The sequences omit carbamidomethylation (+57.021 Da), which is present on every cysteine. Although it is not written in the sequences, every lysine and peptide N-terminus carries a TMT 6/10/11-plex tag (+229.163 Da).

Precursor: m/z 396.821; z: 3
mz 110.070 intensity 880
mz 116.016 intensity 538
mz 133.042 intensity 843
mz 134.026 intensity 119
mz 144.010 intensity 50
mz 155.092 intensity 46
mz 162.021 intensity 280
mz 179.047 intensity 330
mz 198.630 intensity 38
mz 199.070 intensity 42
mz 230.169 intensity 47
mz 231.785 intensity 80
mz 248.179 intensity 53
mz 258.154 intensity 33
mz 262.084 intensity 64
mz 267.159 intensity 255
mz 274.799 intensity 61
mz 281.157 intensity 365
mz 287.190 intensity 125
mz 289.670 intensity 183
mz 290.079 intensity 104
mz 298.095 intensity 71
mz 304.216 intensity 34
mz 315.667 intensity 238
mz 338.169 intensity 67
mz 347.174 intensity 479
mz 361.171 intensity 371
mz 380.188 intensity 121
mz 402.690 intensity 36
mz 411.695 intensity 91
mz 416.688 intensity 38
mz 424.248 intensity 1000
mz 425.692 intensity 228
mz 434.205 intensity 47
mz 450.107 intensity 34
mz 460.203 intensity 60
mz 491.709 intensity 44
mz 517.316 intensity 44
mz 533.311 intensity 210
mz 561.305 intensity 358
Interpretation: GHHCECC [99%]
Modified residues: only the fixed ones | Formula: C42[13C]4H70N15[15N]O15S3 | Cleavages seen: 6 of 6 | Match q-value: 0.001 | Termini: one end was not made by the enzyme
Annotated peaks: 110.070: H immonium, 133.042: C(cam) immonium, 179.047: y1, 230.169: intact tag, 262.084: int. CE-28, 281.157: b3^2, 287.190: b1, 290.079: int. CE, 298.095: int. HC, 361.171: b4^2, 416.688: b5-18^2, 424.248: b2, 425.692: b5^2, 450.107: y3-18, 533.311: a3, 561.305: b3

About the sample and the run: enzyme=trypsin. The spectra were recorded with HCD fragmentation.